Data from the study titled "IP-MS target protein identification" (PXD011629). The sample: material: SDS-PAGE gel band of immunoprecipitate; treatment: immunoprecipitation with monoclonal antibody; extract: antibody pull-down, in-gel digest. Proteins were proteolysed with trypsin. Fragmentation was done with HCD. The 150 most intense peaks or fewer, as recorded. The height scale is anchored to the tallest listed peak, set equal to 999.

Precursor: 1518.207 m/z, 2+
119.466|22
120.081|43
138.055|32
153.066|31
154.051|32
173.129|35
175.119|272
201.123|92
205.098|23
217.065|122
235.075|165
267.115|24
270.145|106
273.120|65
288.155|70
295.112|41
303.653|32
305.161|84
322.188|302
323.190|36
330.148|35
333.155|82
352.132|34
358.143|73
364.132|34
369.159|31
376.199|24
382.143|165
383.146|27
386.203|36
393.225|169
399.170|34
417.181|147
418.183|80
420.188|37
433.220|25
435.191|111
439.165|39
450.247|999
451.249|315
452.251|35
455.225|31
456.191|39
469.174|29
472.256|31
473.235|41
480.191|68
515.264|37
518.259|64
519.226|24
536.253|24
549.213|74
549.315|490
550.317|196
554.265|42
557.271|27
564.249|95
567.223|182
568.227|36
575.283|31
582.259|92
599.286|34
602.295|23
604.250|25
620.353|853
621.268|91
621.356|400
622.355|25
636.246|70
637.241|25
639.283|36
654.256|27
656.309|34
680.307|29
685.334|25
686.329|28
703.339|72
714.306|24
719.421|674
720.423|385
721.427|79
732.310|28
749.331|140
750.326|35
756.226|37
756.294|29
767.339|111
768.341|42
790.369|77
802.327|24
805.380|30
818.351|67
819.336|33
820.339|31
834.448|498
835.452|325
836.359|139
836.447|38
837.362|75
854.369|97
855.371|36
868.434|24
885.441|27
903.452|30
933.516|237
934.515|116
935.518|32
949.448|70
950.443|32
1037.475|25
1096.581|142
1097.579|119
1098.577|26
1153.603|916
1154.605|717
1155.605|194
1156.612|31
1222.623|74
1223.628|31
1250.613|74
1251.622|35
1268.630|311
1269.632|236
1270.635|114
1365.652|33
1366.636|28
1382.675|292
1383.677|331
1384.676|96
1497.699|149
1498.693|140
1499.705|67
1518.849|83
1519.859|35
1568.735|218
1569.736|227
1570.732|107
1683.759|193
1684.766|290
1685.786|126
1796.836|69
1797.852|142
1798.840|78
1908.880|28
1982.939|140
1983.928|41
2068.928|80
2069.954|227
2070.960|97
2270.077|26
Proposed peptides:
  SLSM(ox)FGQSISGQIDADNN(deam)GYVDVAVGAFR 99%
Monoisotopic mass: 3034.3978 Da; Matched intensity: 85%; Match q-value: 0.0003; Protein: Integrin alpha-4 (ITGA4, P13612); Observed mass: 3034.399 Da; Order not shown by the fragments: S1-L2, I9-Q12
What each peak is:
ion	m/z
y1	175.119
y2	322.188
y3	393.225
y4	450.247
y5	549.315
y6	620.353
y7	719.421
y8	834.448
y9	933.516
y10	1096.581
y11	1153.603
y12	1268.630
y13	1382.675
y14	1497.699
y15	1568.735
y16	1683.759
y17	1796.836
b2	201.123
b3	288.155
b4	435.191
b5	582.259
b6	639.283
b7	767.339
b8	854.369
y2-NH3	305.161
y3-NH3	376.199
y4-NH3	433.220
y12-H2O	1250.613
y13-NH3	1365.652
b3-H2O	270.145
b4-H2O	417.181
b5-CH4SO	518.259
b5-H2O	564.249
b6-CH4SO	575.283
b6-H2O	621.268
b7-CH4SO	703.339
b7-H2O	749.331
b8-CH4SO	790.369
b8-H2O	836.359
b9-CH4SO	903.452
b9-H2O	949.448
a2	173.129
a5	554.265
int. FG	205.098
int. SM(ox)-H2O	217.065
int. SM(ox)	235.075
int. M(ox)F-CO	267.115
int. GQS	273.120
int. M(ox)F	295.112
int. FGQ	333.155
int. M(ox)FG	352.132
int. SM(ox)F-H2O	364.132
int. SM(ox)F	382.143
int. GQSI	386.203
int. FGQS	420.188
int. SM(ox)FG	439.165
int. M(ox)FGQ	480.191
F immonium	120.081
y2 13C	323.190
int. SM(ox)F 13C	383.146
b4-H2O 13C	418.183
y4 13C	451.249
y4 13C2	452.251
y5 13C	550.317
y6 13C	621.356
y6 13C2	622.355
y7 13C	720.423
y7 13C2	721.427
b7 13C	768.341
y8 13C	835.452
b8-H2O 13C	837.362
b8 13C	855.371
y9 13C	934.515
y9 13C2	935.518
b9-H2O 13C	950.443
y10 13C	1097.579
y10 13C2	1098.577
y11 13C	1154.605
y11 13C2	1155.605
y11 13C3	1156.612
y12-H2O 13C	1251.622
y12 13C	1269.632
y12 13C2	1270.635
y13 13C	1383.677
y13 13C2	1384.676
y14 13C	1498.693
y14 13C2	1499.705
y15 13C	1569.736
y15 13C2	1570.732
y16 13C	1684.766
y17 13C	1797.852
y17 13C2	1798.840